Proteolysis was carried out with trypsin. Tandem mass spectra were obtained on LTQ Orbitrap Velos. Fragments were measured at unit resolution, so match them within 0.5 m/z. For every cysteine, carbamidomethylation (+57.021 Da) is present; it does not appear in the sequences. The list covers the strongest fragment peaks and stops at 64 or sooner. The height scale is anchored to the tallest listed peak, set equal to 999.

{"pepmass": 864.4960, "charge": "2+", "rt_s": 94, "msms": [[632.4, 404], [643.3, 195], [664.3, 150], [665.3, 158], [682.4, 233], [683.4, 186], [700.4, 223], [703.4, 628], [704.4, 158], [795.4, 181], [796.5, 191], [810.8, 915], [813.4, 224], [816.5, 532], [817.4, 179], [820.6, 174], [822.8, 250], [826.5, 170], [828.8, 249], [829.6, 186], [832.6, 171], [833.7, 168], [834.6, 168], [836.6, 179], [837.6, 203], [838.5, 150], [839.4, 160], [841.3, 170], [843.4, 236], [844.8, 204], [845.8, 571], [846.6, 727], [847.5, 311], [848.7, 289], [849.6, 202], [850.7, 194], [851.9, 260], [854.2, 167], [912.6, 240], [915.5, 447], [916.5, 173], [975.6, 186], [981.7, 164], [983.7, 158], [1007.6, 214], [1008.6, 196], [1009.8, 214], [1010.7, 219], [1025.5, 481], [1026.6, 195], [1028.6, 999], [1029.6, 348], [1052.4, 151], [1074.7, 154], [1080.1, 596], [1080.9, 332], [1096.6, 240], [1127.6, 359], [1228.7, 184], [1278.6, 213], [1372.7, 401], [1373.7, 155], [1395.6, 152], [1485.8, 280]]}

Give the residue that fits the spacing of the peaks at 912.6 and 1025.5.
Measured gap 112.9 versus residue mass 113.1: a match to leucine or isoleucine (L/I).

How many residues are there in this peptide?
Number of residues: 17.

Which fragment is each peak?
y6	632.4
y7	703.4
y8	816.5
y9	915.5
y10	1028.6
y11	1127.6
y12	1228.7
y14	1372.7
y15	1485.8
b7	700.4
b8	813.4
b9	912.6
b10	1025.5
b11	1096.6
b7-18	682.4
b8-18	795.4
b10-18	1007.6
b13-18	1278.6
y7 isotope	704.4
y8 isotope	817.4
y9 isotope	916.5
b10 isotope	1026.6
y10 isotope	1029.6
y14 isotope	1373.7

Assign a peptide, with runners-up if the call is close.
NQLGSTVIVLATVVEGK
P(correct): 0.99

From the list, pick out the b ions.
b7, b8, b9, b10 and b11.

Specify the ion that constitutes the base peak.
m/z 1028.6 is y10: the last 10 residues (IVLATVVEGK), charge 1+.

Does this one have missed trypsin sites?
None.

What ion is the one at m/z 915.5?
The peak at m/z 915.5 is the ion y9, which here means the last 9 residues (VLATVVEGK), charge 1+.